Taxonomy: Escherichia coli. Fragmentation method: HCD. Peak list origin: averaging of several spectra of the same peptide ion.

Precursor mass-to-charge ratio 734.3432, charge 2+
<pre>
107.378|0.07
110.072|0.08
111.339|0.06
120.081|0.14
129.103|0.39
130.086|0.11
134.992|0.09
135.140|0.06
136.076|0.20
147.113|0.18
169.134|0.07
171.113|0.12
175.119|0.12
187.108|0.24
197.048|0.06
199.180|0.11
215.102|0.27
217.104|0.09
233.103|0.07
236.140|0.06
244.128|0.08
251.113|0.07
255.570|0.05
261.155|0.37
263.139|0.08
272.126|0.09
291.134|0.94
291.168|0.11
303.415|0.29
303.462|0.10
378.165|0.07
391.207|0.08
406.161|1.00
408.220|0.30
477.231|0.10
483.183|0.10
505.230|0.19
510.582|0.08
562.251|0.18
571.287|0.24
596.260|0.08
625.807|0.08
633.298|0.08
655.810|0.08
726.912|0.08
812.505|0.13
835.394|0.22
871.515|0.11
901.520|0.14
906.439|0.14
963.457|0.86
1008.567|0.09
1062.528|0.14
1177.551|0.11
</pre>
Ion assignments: imm(F) (120.081), y1-H2O (129.103), y1-NH3 (130.086), imm(Y) (136.076), y1 (147.113), internal-VD-CO (187.108), internal-VD (215.102), y2-NH3 (244.128), y2 (261.155), a2 (263.139), internal-DVG (272.126), b2 (291.134), a3 (378.165), b3 (406.161), y3 (408.220), a4 (477.231), b4 (505.230), b5 (562.251), y4 (571.287), y6 (835.394), y7 (906.439), y8 (963.457), y9 (1062.528), y10 (1177.551)
Candidates:
- (fo)-YVDVGATYYFNK [99%]
Modified residues: formylation on the N-terminus
Chemical formula: C70H94N14O21
Calculated monoisotopic mass: 1466.6718 Da
Matched intensity: 70%
Cleavages seen: 9 of 11